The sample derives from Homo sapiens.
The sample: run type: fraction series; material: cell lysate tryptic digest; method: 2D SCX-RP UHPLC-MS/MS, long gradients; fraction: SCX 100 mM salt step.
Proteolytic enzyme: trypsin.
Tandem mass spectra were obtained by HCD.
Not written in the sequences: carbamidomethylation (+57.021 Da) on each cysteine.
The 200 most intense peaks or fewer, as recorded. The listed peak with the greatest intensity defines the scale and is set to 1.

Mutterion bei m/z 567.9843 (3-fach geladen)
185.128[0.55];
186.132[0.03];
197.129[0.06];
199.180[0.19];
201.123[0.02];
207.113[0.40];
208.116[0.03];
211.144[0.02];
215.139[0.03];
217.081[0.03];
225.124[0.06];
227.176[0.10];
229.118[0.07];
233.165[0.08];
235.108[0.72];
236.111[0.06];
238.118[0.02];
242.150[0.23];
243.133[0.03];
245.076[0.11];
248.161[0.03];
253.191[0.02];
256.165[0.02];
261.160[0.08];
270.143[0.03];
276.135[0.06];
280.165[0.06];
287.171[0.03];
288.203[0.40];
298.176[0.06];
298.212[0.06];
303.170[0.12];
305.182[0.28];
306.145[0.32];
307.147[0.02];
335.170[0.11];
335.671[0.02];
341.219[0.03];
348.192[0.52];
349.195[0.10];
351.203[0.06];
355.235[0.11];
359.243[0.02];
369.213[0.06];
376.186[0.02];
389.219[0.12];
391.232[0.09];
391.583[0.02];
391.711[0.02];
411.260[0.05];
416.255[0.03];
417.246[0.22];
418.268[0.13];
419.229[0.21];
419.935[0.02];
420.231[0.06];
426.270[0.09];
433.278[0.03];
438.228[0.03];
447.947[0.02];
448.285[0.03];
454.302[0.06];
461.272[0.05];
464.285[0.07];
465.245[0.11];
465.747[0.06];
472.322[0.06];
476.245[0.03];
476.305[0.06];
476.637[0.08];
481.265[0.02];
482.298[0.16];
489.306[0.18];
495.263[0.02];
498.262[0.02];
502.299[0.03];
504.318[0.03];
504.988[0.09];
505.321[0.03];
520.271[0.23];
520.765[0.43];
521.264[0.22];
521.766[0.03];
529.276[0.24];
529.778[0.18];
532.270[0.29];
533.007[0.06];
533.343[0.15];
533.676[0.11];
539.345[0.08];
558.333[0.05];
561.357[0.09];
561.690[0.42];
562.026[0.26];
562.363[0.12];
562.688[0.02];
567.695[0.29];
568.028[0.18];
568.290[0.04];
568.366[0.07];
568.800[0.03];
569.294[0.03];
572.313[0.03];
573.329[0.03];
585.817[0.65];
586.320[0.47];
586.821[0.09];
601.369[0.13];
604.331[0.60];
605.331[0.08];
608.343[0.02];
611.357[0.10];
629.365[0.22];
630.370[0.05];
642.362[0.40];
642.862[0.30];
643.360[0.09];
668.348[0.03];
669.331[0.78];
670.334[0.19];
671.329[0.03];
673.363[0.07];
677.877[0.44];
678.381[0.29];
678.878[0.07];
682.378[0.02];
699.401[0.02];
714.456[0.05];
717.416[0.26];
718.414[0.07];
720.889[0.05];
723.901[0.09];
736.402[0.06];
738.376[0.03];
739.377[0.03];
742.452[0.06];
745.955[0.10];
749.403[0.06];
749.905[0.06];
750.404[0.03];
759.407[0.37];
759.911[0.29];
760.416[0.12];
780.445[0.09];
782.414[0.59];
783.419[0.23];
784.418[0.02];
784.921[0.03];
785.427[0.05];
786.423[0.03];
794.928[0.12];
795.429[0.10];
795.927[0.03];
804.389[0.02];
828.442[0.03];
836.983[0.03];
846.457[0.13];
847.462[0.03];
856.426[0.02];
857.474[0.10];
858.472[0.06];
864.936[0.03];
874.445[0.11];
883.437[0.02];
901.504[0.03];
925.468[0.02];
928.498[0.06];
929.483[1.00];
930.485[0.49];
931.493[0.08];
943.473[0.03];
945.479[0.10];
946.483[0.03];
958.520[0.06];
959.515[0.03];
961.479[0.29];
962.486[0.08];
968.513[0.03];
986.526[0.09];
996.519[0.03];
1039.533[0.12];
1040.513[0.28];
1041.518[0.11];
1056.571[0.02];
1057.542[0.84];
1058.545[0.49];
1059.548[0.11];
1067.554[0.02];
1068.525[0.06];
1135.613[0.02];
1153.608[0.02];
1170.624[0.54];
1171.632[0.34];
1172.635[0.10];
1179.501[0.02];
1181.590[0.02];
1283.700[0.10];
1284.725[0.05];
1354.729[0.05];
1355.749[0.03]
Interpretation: LAYAIIQFLHDQ[+0.9840]LR - very strong, 99%
Modifications: deamidation on Q12; Formula: C80H124N20O21; Explained intensity: 66%; Bond coverage: 12 of 13; Residues the ladder does not order: L13-R14
Peak assignments: 185.128 -> b2+; 186.132 -> b2+ M+1; 199.180 -> int II-CO; 207.113 -> int AY-CO; 208.116 -> int AY-CO M+1; 215.139 -> int Q[+0.9840]L-CO; 217.081 -> int DQ[+0.9840]-CO; 227.176 -> int II; 233.165 -> int FL-CO; 235.108 -> int AY; 236.111 -> int AY M+1; 242.150 -> int IQ; 243.133 -> int Q[+0.9840]L; 245.076 -> int DQ[+0.9840]; 261.160 -> int FL; 276.135 -> int QF; 288.203 -> y2+; 298.212 -> int AII; 306.145 -> int AYA; 307.147 -> int AYA M+1; 335.170 -> y5++; 335.671 -> y5++ M+1; 348.192 -> b3+; 349.195 -> b3+ M+1; 355.235 -> int IIQ; 389.219 -> int IQF; 391.232 -> a4+; 391.711 -> y6++; 417.246 -> y3+; 419.229 -> b4+; 420.231 -> b4+ M+1; 426.270 -> int AIIQ; 465.245 -> y7++; 465.747 -> y7++ M+1; 502.299 -> int IIQF; 520.271 -> y8-H2O++; 520.765 -> y8-NH3++; 521.264 -> y8-NH3++ M+1; 521.766 -> y8-NH3++ M+2; 529.276 -> y8++; 529.778 -> y8++ M+1; 532.270 -> y4+; 585.817 -> y9++; 586.320 -> y9++ M+1; 586.821 -> y9++ M+2; 642.362 -> y10++; 642.862 -> y10++ M+1; 643.360 -> y10++ M+2; 669.331 -> y5+; 670.334 -> y5+ M+1; 677.877 -> y11++; 678.381 -> y11++ M+1; 678.878 -> y11++ M+2; 759.407 -> y12++; 759.911 -> y12++ M+1; 760.416 -> y12++ M+2; 782.414 -> y6+; 783.419 -> y6+ M+1; 784.418 -> y6+ M+2; 794.928 -> y13++; 795.429 -> y13++ M+1; 795.927 -> y13++ M+2; 929.483 -> y7+; 930.485 -> y7+ M+1; 931.493 -> y7+ M+2; 1039.533 -> y8-H2O+; 1040.513 -> y8-NH3+; 1041.518 -> y8-NH3+ M+1; 1057.542 -> y8+; 1058.545 -> y8+ M+1; 1059.548 -> y8+ M+2; 1153.608 -> y9-NH3+; 1170.624 -> y9+; 1171.632 -> y9+ M+1; 1172.635 -> y9+ M+2; 1283.700 -> y10+